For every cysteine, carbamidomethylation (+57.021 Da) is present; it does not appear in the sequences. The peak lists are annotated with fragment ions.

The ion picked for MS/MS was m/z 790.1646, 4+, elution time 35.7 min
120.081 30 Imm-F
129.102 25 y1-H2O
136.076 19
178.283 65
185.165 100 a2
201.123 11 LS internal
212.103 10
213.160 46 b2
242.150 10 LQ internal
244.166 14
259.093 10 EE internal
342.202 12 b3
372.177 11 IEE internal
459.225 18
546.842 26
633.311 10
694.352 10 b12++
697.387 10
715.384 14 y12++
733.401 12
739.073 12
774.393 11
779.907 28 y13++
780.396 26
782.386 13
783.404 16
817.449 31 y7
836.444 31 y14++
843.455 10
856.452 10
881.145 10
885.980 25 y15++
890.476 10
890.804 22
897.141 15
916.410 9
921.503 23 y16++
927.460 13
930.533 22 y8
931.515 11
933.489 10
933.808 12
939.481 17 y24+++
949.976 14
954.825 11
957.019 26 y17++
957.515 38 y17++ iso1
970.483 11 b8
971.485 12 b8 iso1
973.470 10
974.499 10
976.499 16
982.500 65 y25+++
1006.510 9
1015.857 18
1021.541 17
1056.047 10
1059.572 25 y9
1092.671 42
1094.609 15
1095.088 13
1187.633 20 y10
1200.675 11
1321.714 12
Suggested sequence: LVEEQENKFQAAVIEELQELSNEALRK [confident]
Modified residues: none; Formula: C137H225N37O48; Theoretical neutral mass: 3156.6303 Da; Precursor mass error: -0.3 ppm; Share of listed intensity explained: 52%; Measured neutral mass: 3156.629 Da

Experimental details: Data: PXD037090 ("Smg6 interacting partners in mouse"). The sample analysed here came from Mus musculus. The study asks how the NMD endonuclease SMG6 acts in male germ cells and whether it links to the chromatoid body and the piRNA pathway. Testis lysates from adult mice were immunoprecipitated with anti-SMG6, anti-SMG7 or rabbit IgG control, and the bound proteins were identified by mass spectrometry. Sample details: material: chromatoid body from testis; genotype: control (Smg6 floxed, Ngn3-Cre negative); extract: DDX4 immunoprecipitation (chromatoid body isolation). Protein cleavage by trypsin. Spectra were recorded on LTQ Orbitrap Elite using HCD fragmentation.